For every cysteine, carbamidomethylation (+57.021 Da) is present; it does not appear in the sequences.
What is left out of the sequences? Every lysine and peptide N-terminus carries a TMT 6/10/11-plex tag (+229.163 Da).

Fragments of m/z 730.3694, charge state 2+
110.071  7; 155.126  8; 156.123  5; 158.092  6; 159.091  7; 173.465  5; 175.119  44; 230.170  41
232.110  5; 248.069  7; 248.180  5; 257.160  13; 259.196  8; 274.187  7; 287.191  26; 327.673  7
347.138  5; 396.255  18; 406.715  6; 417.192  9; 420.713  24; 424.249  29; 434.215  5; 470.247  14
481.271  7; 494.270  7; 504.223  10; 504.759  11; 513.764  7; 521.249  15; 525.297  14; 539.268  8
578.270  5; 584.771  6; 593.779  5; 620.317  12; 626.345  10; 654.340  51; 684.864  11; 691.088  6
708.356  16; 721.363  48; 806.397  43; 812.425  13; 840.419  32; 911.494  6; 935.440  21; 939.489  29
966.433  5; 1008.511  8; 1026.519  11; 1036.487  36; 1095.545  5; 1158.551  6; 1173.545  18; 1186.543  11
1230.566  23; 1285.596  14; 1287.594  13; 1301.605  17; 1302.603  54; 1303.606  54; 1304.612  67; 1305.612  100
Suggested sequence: GHTEWVSCVR (confident)
Modifications: only the fixed ones | Chemical formula: C60[13C]4H99N18[15N]O18S | Precursor mass error: +0.1 ppm | Explained intensity: 61% | Protein's organism: Chaetomium thermophilum | Order taken from the database: none
Fragment assignments: 110.071 = imm. H | 158.092 = y1-NH3 | 159.091 = imm. W | 175.119 = y1 | 230.170 = whole tag | 248.069 = internal SC | 257.160 = y2-NH3 | 259.196 = a1 | 274.187 = y2 | 287.191 = b1 | 347.138 = internal VSC | 396.255 = a2 | 417.192 = y3-NH3 | 420.713 = b5(2+) | 424.249 = b2 | 434.215 = y3 | 470.247 = b6(2+) | 504.223 = y4-NH3 | 504.759 = b7-H2O(2+) | 513.764 = b7(2+) | 521.249 = y4 | 525.297 = b3 | 578.270 = y9-H2O(2+) | 584.771 = b8-H2O(2+) | 593.779 = b8(2+) | 620.317 = y5 | 626.345 = a4 | 654.340 = b4 | 721.363 = parent-H2O(2+) | 806.397 = y6 | 812.425 = a5 | 840.419 = b5 | 911.494 = a6 | 935.440 = y7 | 939.489 = b6 | 1008.511 = b7-H2O | 1026.519 = b7 | 1036.487 = y8 | 1158.551 = a8 | 1173.545 = y9 | 1186.543 = b8

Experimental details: Sample: Thermochaetoides thermophila. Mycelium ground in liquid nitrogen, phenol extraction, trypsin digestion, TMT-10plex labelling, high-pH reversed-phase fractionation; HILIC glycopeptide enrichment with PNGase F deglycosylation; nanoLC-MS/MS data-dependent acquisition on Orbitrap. Sample conditions: strain: CGMCC 3.17990; material: mycelium; medium: CCM medium; time: 3 days growth; temperature: 30, 50 and 55 °C mixed in one TMT set; fraction: 5. The proteins were cleaved with trypsin. Instrument: Q Exactive Plus, HCD.